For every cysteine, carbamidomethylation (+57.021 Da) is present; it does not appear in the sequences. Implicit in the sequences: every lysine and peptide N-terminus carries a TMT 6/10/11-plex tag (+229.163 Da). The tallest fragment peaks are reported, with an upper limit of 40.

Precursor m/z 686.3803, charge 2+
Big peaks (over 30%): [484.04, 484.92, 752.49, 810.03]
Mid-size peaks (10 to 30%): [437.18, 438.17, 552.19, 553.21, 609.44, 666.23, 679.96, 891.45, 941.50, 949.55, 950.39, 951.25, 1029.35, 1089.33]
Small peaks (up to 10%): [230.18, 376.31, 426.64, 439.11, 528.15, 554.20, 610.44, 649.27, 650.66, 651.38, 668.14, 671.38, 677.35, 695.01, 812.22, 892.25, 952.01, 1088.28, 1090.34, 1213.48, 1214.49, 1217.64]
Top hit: IGCYAAMK (highly likely)
Formula: C55[13C]8H104N12[15N]2O15S2
Calculated mass: 1370.7456 Da
Share of listed intensity explained: 5%
Protein: Gigaxonin (Gan, Q8CA72)
Position in protein: 413-420
Taxon: Mus musculus
Order not fixed by the main ion series: G2-Y4, A5-M7
Peak identities:
* 376.31 = y1
* 649.27 = y4
* 677.35 = precursor-18^2
* 1029.35 = y7

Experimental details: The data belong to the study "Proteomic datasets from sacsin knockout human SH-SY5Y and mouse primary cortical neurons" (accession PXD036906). Species: Mus musculus. The digesting enzyme was trypsin. The experiment used CID for fragmentation. Fragment tolerance: 0.5 m/z.